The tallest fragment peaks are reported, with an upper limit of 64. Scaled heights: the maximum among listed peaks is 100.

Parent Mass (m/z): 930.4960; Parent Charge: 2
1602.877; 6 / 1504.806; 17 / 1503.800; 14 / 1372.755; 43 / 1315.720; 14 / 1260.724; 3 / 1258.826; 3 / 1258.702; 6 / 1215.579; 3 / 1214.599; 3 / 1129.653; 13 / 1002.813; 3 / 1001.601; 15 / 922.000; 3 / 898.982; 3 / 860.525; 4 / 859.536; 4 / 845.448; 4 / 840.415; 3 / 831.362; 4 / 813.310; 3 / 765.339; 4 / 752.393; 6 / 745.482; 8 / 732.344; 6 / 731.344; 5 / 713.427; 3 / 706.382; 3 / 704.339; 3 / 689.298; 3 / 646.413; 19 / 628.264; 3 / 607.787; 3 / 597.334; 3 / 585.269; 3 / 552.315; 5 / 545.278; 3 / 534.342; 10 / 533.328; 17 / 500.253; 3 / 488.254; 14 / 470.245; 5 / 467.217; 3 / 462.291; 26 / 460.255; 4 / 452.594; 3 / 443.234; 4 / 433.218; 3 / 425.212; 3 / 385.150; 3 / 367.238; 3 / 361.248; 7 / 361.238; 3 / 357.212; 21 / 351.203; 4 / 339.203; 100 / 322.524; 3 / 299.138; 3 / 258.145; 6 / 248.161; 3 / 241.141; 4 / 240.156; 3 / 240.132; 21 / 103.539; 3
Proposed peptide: (cam)-ISVMGGEQAANVLATITK
Match confidence: 0.70
Precursor neutral mass: 1858.977 Da
Matched peaks:
- 240.132: b2-H2O
- 248.161: y2
- 258.145: b2
- 339.203: b3-H2O
- 357.212: b3
- 361.248: y3
- 462.291: y4
- 470.245: b4-H2O
- 488.254: b4
- 533.328: y5
- 545.278: b5
- 646.413: y6
- 731.344: b7
- 745.482: y7
- 752.393: y15^2
- 845.448: y17^2
- 859.536: y8
- 922.000: p-NH3^2
- 1001.601: y10
- 1129.653: y11
- 1214.599: b12
- 1258.702: y12
- 1315.720: y13
- 1372.755: y14
- 1503.800: y15
- 1504.806: y15 M+1
- 1602.877: y16

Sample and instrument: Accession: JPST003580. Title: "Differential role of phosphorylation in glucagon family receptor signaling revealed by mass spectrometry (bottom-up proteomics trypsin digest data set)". The sample derives from Homo sapiens. Conditions of this sample: strain: FreeStyle 293-F; material: cells; treatment: biotinylated GCGR antagonist; dose: 1 µM; time: 10 min. Enzyme: trypsin.